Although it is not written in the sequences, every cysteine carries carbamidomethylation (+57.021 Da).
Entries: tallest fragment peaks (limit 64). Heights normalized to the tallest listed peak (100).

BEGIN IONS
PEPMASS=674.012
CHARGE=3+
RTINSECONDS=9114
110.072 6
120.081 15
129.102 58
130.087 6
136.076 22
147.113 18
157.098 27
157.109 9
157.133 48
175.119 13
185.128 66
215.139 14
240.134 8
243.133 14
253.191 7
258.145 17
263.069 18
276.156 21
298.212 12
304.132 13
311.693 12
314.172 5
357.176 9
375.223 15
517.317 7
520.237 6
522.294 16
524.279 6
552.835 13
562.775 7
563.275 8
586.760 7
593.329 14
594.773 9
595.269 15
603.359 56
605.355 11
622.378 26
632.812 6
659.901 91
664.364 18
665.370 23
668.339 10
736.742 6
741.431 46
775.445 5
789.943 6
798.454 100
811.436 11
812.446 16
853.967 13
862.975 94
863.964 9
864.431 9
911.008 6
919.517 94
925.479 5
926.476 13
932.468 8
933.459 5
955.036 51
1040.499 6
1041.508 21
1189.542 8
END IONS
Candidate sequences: unassigned

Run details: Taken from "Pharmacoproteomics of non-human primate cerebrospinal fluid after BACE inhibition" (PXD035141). Sampled organism(s): Macaca mulatta. Experimental condition: material: cerebrospinal fluid. The protease here was trypsin. Run on Q Exactive, fragmented with HCD.